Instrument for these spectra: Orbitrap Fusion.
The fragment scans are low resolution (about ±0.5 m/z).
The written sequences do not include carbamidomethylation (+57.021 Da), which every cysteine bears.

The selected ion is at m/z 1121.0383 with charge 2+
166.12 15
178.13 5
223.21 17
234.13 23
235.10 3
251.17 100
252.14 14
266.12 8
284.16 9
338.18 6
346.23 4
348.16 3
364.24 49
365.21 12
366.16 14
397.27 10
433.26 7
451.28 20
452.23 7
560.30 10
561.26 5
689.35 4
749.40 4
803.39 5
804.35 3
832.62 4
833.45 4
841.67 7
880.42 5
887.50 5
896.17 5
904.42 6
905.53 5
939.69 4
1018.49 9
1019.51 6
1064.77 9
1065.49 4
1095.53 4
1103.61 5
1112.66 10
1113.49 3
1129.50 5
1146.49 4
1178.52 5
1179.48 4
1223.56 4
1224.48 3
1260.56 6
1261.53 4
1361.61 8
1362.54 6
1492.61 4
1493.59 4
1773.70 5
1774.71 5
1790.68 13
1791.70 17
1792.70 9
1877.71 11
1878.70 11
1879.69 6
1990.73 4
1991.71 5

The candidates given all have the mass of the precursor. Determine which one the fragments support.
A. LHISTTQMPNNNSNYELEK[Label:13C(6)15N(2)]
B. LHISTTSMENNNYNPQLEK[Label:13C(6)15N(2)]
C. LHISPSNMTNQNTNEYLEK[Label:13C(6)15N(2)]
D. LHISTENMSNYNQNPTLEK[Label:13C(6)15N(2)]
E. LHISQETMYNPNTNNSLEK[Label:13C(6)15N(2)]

C

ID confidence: 99%
Fragment assignments:
ion	m/z
y2	284.16
y3	397.27
y4	560.30
y5	689.35
y6	803.39
y7	904.42
y8	1018.49
y9	1146.49
y10	1260.56
y11	1361.61
y12	1492.61
y15	1790.68
y15 2+	896.17
y16	1877.71
y16 2+	939.69
y18 2+	1064.77
b2	251.17
b3	364.24
b4	451.28
b7	749.40
b8	880.42
b10	1095.53
b11	1223.56
y2-H2O	266.12
y9-NH3	1129.50
y15-NH3	1773.70
b2-NH3	234.13
b3-H2O	346.23
b4-H2O	433.26
a2	223.21
b3 iso1	365.21
b4 iso1	452.23
y4 iso1	561.26
y6 iso1	804.35
y8 iso1	1019.51
b11 iso1	1224.48
y10 iso1	1261.53
y11 iso1	1362.54
y12 iso1	1493.59
y15-NH3 iso1	1774.71
y15 iso1	1791.70
y16 iso1	1878.70